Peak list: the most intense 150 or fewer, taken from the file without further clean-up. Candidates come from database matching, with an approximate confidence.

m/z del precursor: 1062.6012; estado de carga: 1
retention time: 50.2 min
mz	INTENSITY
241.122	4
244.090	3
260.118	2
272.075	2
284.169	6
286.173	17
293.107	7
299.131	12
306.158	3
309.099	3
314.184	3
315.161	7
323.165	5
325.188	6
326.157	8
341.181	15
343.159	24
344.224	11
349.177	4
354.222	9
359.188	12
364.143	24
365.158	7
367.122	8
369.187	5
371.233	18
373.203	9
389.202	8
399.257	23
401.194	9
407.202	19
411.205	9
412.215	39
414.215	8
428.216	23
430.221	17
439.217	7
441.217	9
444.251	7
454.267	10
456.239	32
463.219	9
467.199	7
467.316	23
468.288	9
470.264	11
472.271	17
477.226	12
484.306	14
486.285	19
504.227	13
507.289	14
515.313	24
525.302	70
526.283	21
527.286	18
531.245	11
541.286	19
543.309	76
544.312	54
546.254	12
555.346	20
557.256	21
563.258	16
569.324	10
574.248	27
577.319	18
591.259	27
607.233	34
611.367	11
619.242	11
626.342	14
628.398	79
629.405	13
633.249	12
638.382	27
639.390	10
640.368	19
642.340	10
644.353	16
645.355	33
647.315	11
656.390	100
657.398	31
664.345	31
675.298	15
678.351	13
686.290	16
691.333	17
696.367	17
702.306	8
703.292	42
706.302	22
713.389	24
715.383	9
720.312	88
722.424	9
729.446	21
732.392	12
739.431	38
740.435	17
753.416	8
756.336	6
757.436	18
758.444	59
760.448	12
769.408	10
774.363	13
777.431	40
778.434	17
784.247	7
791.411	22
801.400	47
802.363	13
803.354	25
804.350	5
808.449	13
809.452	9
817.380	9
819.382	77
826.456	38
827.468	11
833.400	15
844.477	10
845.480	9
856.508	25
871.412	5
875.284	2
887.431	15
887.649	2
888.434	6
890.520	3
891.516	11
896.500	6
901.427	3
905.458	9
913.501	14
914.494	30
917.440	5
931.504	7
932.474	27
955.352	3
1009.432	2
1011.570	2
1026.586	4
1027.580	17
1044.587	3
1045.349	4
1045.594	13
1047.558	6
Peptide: TAILSGITSSL (99%)
Error: -2.7 ppm
Bonds covered: 9 of 10
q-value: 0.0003
Species: Homo sapiens
Neutral mass: 1061.594 Da
Residues the ladder does not order: T1-A2
Identified fragments:
  286.173 b3
  306.158 y3
  359.188 SGIT internal
  389.202 y4-18
  399.257 b4
  407.202 y4
  486.285 b5
  515.313 a6
  525.302 b6-18
  543.309 b6
  544.312 b6 13C
  577.319 y6
  628.398 a7
  629.405 a7 13C
  638.382 b7-18
  639.390 b7-18 13C
  656.390 b7
  657.398 b7 13C
  664.345 y7
  729.446 a8
  739.431 b8-18
  740.435 b8-18 13C
  757.436 b8
  777.431 y8
  778.434 y8 13C
  826.456 b9-18
  827.468 b9-18 13C
  844.477 b9
  845.480 b9 13C
  890.520 y9
  913.501 b10-18
  931.504 b10
  1044.587 prec-18

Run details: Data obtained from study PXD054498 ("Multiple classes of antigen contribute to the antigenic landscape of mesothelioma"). The sample was taken from Homo sapiens. The study maps the HLA class I immunopeptidome of mesothelioma to find candidate vaccine antigens such as cancer-testis antigens, endogenous retrovirus peptides and modified peptides. This deposit holds four pleural effusion cell samples, one per patient with epithelioid mesothelioma, each analysed once; there is no control group. Conditions of this sample: material: pleural effusion cells; clinical group: epithelioid malignant pleural mesothelioma; extract: HLA class I peptides (W6/32 immunoprecipitation). Digestion: none; peptides measured without protease treatment. Source instrument: Bruker Daltonics timsTOF series.